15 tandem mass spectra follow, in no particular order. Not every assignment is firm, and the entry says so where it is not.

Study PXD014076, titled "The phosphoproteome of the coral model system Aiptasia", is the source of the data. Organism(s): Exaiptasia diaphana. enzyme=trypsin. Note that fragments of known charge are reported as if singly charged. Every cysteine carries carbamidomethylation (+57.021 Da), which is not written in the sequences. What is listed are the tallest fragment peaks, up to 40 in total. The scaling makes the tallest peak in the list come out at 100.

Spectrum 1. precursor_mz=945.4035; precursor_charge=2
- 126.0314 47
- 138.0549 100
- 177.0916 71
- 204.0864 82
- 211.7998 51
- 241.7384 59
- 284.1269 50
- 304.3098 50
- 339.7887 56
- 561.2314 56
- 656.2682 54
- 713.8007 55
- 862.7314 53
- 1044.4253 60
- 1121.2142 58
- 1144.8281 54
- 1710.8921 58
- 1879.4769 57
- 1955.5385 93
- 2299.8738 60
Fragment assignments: no ion series assigned
Proposed peptide: no peptide assigned

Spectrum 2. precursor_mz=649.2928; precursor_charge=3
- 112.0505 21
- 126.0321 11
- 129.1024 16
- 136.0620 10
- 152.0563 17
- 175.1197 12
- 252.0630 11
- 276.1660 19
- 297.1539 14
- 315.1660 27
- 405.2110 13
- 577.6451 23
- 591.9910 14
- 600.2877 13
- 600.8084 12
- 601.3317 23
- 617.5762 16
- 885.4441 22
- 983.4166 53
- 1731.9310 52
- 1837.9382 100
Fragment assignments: no ion series assigned
Proposed peptide: no confident match

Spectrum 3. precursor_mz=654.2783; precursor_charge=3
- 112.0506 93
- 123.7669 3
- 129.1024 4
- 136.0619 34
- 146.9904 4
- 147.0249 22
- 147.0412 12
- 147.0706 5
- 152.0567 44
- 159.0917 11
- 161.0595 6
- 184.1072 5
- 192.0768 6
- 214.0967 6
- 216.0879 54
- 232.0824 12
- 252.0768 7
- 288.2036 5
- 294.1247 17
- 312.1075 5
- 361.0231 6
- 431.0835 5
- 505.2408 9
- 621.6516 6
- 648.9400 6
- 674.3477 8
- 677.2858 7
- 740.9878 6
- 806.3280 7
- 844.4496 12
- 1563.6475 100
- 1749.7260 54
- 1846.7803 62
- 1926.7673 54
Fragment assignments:
ion	m/z
y4	505.2408
y6 +GD	677.2858
y7 +E	806.3280
y13	1563.6475
y14 +W	1749.7260
y15 +P	1846.7803
y1-H2O	129.1024
a2	184.1072
immonium W	159.0917
Proposed peptide: NPWGNDREWEGDWGDK
Match confidence: 0.90
Formula: C86H113N25O29

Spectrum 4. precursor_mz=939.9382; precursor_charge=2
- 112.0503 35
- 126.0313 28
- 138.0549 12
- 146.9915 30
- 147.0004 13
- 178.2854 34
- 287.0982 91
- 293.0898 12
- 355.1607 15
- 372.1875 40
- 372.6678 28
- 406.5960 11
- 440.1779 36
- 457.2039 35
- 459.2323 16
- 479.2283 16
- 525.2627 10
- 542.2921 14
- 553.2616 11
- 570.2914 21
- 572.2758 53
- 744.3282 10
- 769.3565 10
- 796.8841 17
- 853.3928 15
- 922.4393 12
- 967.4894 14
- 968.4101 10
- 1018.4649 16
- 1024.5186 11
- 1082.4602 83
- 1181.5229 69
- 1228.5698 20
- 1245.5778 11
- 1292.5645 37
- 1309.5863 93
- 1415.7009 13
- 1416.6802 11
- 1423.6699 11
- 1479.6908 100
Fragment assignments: no ion series assigned
Proposed peptide: no peptide assigned

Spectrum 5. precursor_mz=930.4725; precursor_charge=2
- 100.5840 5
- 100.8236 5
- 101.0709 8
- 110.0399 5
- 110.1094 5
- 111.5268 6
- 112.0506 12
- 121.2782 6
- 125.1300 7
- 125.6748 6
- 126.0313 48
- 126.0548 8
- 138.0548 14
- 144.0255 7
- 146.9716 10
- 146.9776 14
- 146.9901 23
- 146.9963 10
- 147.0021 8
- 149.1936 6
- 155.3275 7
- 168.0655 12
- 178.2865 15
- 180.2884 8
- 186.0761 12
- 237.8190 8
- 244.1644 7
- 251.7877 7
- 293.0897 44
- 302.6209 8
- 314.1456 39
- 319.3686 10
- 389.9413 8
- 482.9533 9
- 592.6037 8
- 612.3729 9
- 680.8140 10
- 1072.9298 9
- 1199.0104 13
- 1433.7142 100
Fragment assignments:
ion	m/z
y2 +PK	244.1644
y13	1433.7142
b3 +ANQ	314.1456
immonium Q	101.0709
Proposed peptide: ANQLPLVTEFSDETAPK
Match confidence: 0.55

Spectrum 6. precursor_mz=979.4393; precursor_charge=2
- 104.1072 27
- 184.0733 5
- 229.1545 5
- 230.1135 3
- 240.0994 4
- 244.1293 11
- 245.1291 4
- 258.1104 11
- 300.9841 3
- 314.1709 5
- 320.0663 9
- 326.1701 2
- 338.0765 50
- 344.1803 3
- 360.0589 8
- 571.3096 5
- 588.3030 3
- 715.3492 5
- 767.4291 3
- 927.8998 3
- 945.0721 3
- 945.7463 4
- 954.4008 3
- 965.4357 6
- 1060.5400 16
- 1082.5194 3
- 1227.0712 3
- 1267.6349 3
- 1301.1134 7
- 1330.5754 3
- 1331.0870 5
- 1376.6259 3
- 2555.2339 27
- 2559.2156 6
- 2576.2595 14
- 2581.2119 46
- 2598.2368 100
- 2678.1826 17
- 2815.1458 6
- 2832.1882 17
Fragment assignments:
ion	m/z
y9	954.4008
b2 +KD	244.1293
b2 iso1	245.1291
Proposed peptide: KDYY[+79.9663]KILGVS[+79.9663]PNSDAK
Match confidence: 0.20
Other contenders: KDY[+79.9663]YKILGVS[+79.9663]PNSDAK 0.15; KDYYKILGVS[+79.9663]PNS[+79.9663]DAK 0.15; KDYY[+79.9663]KILGVSPNS[+79.9663]DAK 0.05
Positional isomers that this scan does not fully resolve.

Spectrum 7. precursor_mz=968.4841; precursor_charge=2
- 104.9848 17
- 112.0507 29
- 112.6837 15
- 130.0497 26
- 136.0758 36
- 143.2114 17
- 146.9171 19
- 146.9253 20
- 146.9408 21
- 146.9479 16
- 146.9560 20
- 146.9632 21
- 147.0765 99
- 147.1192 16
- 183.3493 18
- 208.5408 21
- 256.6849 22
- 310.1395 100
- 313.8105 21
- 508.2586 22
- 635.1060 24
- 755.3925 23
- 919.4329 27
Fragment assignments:
ion	m/z
y1 +Q	147.0765
y2 +Y	310.1395
b8	919.4329
y1-NH3	130.0497
immonium Y	136.0758
Proposed peptide: NDGPFFLQPLQQGIAYQ
Match confidence: 0.60

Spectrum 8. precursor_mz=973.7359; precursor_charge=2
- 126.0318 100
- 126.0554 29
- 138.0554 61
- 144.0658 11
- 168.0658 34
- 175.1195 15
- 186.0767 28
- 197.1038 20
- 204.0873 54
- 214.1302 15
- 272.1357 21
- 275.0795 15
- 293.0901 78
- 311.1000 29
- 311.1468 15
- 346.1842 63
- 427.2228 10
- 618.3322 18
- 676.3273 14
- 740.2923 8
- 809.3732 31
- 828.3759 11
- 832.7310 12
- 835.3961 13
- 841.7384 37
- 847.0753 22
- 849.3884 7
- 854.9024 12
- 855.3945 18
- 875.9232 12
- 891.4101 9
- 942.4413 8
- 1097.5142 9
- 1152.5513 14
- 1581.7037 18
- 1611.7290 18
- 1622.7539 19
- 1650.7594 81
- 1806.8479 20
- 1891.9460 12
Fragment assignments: no ion series assigned
Proposed peptide: no confident match

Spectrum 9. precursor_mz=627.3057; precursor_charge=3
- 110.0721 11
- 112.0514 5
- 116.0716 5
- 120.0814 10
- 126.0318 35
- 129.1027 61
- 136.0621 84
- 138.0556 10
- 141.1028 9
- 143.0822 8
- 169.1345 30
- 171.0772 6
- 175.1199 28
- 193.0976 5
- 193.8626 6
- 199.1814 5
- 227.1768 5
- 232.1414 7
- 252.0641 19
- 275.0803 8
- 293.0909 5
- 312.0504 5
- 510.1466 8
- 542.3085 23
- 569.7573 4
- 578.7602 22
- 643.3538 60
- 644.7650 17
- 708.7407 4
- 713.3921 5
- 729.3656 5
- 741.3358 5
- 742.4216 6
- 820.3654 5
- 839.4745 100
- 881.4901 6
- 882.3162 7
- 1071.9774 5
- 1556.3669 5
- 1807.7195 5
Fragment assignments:
ion	m/z
y1 +R	175.1199
y2 +G	232.1414
y7	741.3358
y6-H3PO4	542.3085
y7-H3PO4	643.3538
y8-H3PO4	742.4216
y9-H3PO4	839.4745
Proposed peptide: KNQQSQQTPVTGS[+79.9663]IAGR
Match confidence: 0.90
Formula: C73H127N26O30P; From protein: Uncharacterized protein (A0A913XH33)

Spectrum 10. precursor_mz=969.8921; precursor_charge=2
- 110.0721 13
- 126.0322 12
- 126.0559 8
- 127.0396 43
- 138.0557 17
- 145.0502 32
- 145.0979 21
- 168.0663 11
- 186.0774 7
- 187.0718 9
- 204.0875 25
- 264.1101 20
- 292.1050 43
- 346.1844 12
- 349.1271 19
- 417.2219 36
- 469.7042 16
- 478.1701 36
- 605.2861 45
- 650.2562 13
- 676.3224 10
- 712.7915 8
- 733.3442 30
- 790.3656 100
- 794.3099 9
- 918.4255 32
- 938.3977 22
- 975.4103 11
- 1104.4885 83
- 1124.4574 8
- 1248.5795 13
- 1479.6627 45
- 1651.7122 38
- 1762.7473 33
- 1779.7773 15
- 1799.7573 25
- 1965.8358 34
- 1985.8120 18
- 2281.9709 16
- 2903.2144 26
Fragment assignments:
ion	m/z
y13	1651.7122
b9	1104.4885
Proposed peptide: [+42.0106]-MNLCGCGRLS[+79.9663]VNIS[+79.9663]R
Match confidence: 0.60

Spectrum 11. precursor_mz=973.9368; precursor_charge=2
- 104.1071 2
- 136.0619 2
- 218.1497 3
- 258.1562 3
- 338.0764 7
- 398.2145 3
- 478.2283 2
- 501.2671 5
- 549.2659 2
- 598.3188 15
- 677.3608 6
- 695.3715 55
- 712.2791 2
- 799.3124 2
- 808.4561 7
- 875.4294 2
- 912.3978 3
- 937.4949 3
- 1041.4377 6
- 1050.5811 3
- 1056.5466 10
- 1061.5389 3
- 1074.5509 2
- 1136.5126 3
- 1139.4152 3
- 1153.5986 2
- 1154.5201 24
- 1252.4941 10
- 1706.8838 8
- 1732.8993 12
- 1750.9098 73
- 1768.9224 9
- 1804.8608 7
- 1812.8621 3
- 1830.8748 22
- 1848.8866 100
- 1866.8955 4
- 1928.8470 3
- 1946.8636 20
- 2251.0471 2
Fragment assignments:
ion	m/z
y2 +AK	218.1497
y5 +PGE	501.2671
y6 +P	598.3188
y7 +P	695.3715
y8 +L	808.4561
y9 +E	937.4949
y10 +I	1050.5811
b2 +RT	258.1562
b9	1139.4152
b10 +L	1252.4941
y7-H2O	677.3608
b4-H2O	398.2145
b6-H2O	712.2791
b7-H3PO4	799.3124
b8-H3PO4	912.3978
b9-H3PO4	1041.4377
b10-H3PO4	1154.5201
prec	1946.8636
internal PPPGE	478.2283
internal PPPGEA	549.2659
Proposed peptide: RTSAS[+79.9663]FS[+79.9663]IELPPPGEAK
Match confidence: 0.45
Other contenders: RTS[+79.9663]AS[+79.9663]FSIELPPPGEAK 0.35; RTS[+79.9663]ASFS[+79.9663]IELPPPGEAK 0.15
Positional isomers that this scan does not fully resolve.
From protein: G-protein coupled receptors family 1 profile domain-containing protein (A0A913X7H3)

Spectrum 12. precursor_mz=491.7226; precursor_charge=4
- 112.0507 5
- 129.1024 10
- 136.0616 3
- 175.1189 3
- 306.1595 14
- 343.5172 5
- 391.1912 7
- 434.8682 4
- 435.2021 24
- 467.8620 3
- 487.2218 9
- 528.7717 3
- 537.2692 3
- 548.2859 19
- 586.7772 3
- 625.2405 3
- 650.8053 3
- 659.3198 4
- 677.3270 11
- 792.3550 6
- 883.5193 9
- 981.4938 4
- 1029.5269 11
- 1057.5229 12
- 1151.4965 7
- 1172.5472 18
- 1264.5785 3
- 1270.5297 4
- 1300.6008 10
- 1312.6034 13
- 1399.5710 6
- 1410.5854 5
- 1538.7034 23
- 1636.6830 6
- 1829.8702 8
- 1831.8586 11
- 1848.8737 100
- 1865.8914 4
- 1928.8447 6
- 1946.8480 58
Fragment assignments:
ion	m/z
y1 +R	175.1189
y2 +M	306.1595
y3 +E	435.2021
y4 +I	548.2859
y5 +E	677.3270
y6 +D	792.3550
y11	1410.5854
y13 +PE	1636.6830
y5-H2O	659.3198
y11-H3PO4	1312.6034
y13-H3PO4	1538.7034
b5-NH3	537.2692
b11-NH3	1270.5297
b12-NH3	1399.5710
prec-H2O^4+	487.2218
Proposed peptide: QAKPETRGS[+79.9663]HDEIEMR
Match confidence: 0.65
Other contenders: QAKPET[+79.9663]RGSHDEIEMR 0.35
Positional isomers that this scan does not fully resolve.
From protein: PLAT domain-containing protein (A0A913YSR0)

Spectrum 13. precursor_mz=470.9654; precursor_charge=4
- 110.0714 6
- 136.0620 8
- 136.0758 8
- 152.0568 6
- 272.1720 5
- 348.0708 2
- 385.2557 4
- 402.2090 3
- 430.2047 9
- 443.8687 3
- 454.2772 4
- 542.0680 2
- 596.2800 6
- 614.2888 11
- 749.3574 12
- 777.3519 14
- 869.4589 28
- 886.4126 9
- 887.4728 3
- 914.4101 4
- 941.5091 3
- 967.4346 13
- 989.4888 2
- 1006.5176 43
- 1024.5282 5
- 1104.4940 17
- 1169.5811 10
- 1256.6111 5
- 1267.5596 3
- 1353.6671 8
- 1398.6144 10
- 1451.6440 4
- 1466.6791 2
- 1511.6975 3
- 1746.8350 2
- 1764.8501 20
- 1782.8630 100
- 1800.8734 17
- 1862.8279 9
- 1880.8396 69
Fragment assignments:
ion	m/z
y2 +PR	272.1720
y3 +L	385.2557
y8	967.4346
y9 +H	1104.4940
y10 +Y	1267.5596
y12 +PS	1451.6440
b4	430.2047
b6 +PS	614.2888
b7 +Y	777.3519
b8 +H	914.4101
b12^3+	443.8687
y4-H3PO4	454.2772
y8-H3PO4	869.4589
y9-H3PO4	1006.5176
y10-H3PO4	1169.5811
y11-H3PO4	1256.6111
y12-H3PO4	1353.6671
b6-H2O	596.2800
b13-H3PO4	1398.6144
b14-H3PO4	1511.6975
a4	402.2090
a7	749.3574
a8	886.4126
prec	1880.8396
immonium H	110.0714
immonium Y	136.0758
Proposed peptide: GSREPSYHGSRDS[+79.9663]LPR
Match confidence: 0.65
Other contenders: GSREPSYHGS[+79.9663]RDSLPR 0.30
Positional isomers that this scan does not fully resolve.
From protein: G-protein coupled receptors family 1 profile domain-containing protein (A0A913X7H3)

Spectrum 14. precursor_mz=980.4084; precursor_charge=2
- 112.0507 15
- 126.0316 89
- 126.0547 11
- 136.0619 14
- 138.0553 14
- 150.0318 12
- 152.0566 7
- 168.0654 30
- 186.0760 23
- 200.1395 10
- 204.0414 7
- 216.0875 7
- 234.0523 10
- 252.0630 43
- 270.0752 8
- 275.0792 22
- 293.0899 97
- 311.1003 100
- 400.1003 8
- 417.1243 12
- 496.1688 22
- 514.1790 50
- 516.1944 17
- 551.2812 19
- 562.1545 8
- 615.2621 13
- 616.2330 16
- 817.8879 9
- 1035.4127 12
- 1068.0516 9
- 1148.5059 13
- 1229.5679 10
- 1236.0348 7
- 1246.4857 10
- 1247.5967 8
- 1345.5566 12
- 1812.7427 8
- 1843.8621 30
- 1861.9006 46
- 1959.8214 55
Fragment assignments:
ion	m/z
y11	1246.4857
y12 +V	1345.5566
b4	417.1243
b5 +V	516.1944
b6 +V	615.2621
y11-H3PO4	1148.5059
prec	1959.8214
Proposed peptide: ADDDVVVISSDDDS[+79.9663]DKGK
Match confidence: 0.60
Other contenders: ADDDVVVISS[+79.9663]DDDSDKGK 0.20; ADDDVVVIS[+79.9663]SDDDSDKGK 0.10
Positional isomers that this scan does not fully resolve.
From protein: Transcriptional repressor p66 coiled-coil MBD2-interaction domain-containing protein (A0A913XME0)

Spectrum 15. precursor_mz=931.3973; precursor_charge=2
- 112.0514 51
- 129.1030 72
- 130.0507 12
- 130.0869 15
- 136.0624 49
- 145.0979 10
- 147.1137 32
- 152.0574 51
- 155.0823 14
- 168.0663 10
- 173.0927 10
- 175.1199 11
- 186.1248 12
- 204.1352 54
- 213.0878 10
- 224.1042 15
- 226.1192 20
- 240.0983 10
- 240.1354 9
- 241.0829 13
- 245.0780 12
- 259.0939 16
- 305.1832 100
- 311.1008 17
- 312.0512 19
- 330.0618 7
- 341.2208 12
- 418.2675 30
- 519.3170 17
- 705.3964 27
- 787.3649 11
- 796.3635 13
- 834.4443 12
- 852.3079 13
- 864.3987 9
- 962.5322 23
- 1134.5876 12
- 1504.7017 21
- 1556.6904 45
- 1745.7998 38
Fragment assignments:
ion	m/z
y1 +K	147.1137
y2 +G	204.1352
y3 +T	305.1832
y4 +I	418.2675
y5 +T	519.3170
y6 +W	705.3964
y7 +E	834.4443
y8 +K	962.5322
y10 +GD	1134.5876
b2 +AT	173.0927
y1-H2O	129.1030
y1-NH3	130.0869
y2-H2O	186.1248
y14-H3PO4	1504.7017
y15-H3PO4^2+	796.3635
b2-H2O	155.0823
a2	145.0979
internal DE	245.0780
Proposed peptide: ATSS[+79.9663]GDEGDKEWTITGK
Match confidence: 0.50
Other contenders: ATS[+79.9663]SGDEGDKEWTITGK 0.45
Positional isomers that this scan does not fully resolve.